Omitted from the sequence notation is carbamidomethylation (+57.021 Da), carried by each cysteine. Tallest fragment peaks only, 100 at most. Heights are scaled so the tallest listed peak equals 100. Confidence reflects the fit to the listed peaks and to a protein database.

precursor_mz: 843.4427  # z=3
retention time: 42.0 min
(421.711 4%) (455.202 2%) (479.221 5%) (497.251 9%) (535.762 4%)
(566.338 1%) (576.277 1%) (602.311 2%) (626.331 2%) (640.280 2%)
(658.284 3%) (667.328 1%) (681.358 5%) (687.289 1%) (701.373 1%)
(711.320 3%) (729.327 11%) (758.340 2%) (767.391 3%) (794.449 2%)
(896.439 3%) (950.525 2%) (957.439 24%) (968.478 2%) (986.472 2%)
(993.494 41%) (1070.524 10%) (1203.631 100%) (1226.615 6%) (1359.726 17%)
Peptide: EM(ox)PVGGAALDLVGVPLPEETFTAAK (confidence 90%)
Formula: C113H182N26O37S
Theoretical neutral mass: 2527.2880 Da
Precursor mass error: +7.2 ppm
Share of listed intensity explained: 86%
Cleavages seen: 10 of 24
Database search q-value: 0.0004
Precursor neutral mass: 2527.306 Da
Fragment annotation: b4-H2O = 455.20, y9^2 = 497.25, b7-H2O = 640.28, b7 = 658.28, b8-H2O = 711.32, b8 = 729.33, y7 = 767.39, y8 = 896.44, b10 = 957.44, y9 = 993.49, b11 = 1070.52, y11 = 1203.63, b13 = 1226.62, y13 = 1359.73

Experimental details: The sample was obtained from Arabidopsis thaliana. Experimental condition: strain: Col-0; time: 2.5 weeks growth; medium: soil, 16 hour photoperiod. Protease used: trypsin. The peptides were measured on Q Exactive.